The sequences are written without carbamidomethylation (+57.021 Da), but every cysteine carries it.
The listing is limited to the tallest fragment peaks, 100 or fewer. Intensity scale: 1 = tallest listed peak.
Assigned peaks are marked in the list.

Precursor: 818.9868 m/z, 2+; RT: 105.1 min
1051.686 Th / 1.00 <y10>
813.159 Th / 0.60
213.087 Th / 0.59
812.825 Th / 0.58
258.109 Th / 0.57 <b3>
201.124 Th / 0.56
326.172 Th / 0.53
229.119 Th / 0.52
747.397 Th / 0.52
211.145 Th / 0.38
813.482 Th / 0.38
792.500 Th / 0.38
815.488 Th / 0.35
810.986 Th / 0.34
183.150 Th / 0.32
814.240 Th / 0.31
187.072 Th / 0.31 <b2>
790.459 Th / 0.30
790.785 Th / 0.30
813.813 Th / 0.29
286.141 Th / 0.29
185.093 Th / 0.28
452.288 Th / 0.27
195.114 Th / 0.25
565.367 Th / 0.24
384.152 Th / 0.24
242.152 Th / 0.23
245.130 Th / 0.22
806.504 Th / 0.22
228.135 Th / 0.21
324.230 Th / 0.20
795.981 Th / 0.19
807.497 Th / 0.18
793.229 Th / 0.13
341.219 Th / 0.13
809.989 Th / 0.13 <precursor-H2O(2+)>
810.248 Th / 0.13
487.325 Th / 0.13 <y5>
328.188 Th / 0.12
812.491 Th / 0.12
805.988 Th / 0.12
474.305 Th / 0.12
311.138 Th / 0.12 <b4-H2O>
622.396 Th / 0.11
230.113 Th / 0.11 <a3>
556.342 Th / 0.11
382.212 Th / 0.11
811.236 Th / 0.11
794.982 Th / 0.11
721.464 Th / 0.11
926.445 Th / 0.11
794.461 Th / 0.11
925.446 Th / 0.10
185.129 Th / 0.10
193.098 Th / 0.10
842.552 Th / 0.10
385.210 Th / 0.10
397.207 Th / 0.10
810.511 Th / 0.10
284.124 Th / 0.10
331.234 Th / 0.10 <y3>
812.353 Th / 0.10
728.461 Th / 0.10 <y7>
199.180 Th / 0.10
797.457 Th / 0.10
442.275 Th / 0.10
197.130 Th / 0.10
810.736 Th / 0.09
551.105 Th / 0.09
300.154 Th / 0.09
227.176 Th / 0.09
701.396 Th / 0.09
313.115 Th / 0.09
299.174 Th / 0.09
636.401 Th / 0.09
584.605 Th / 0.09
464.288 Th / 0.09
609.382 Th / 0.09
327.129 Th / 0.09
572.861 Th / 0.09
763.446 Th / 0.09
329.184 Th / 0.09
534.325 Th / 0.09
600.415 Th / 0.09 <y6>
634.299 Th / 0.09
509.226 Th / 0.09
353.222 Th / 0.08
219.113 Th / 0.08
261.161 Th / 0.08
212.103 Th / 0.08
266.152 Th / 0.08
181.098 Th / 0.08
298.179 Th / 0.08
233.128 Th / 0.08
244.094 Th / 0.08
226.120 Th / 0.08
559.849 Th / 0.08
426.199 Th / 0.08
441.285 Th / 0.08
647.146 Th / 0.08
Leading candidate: ADAASGLPLLQLGVALK
Est. probability: 90%
PTMs: none
Monoisotopic mass: 1635.9560 Da
Precursor error: +1.9 ppm
Intensity explained: 14%
Backbone bonds with an ion: 7 of 16
Measured neutral mass: 1635.959 Da
Stretches of unproven order: A1-D2, A4-L7, P8-L10, G13-V14, A15-K17

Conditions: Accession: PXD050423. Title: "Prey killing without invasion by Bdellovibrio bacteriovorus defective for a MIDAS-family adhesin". Sample conditions: organism: Escherichia coli prey with Bdellovibrio bacteriovorus predator; strain: B. bacteriovorus HD100 Δbd0875 on E. coli S17-1; material: empty bdelloplasts enriched by Percoll gradient; genotype: predator deletion of bd0875 (MIDAS adhesin). The digestion used trypsin. Fragmentation: HCD; instrument: Q Exactive.